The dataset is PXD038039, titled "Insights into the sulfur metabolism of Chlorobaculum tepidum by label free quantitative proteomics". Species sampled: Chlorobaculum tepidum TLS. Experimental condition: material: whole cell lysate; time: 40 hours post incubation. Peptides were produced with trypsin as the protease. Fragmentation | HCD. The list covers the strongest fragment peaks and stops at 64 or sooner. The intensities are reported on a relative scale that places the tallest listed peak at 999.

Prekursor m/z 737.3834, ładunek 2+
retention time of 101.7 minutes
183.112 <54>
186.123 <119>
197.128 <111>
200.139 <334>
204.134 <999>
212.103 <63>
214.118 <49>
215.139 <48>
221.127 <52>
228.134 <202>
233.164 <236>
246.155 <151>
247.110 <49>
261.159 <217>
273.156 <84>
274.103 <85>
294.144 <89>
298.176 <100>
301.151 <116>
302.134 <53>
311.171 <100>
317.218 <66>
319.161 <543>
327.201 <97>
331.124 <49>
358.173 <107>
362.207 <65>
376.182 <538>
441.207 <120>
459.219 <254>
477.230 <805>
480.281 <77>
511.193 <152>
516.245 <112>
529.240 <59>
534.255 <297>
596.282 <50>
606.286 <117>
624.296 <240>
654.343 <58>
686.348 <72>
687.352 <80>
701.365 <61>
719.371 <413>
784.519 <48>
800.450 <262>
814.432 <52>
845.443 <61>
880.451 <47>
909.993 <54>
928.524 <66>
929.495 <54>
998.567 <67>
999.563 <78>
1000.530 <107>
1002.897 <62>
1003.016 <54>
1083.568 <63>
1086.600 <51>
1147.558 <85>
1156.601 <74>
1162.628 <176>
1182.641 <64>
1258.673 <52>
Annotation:
a(2)	200.139
b(2)	228.134
b(3)	327.201
y(7)	800.450
y(8)	929.495
y(9)	1000.530
y(10)-CH4SO	1083.568
y(10)	1147.558
y(11)-CH4SO	1182.641
First choice: NIVM[Oxidation]AEPDITNIK
Reliability: 0.90
Not ruled out: nothing close
Modifications: oxidation on M4 | Formula: C63H108N16O22S | Calculated monoisotopic mass: 1472.7545 Da | Error: -1.5 ppm | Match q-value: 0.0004 | Source protein: Cation efflux family protein (CT1964, Q8KB34) | Position in protein: 219-231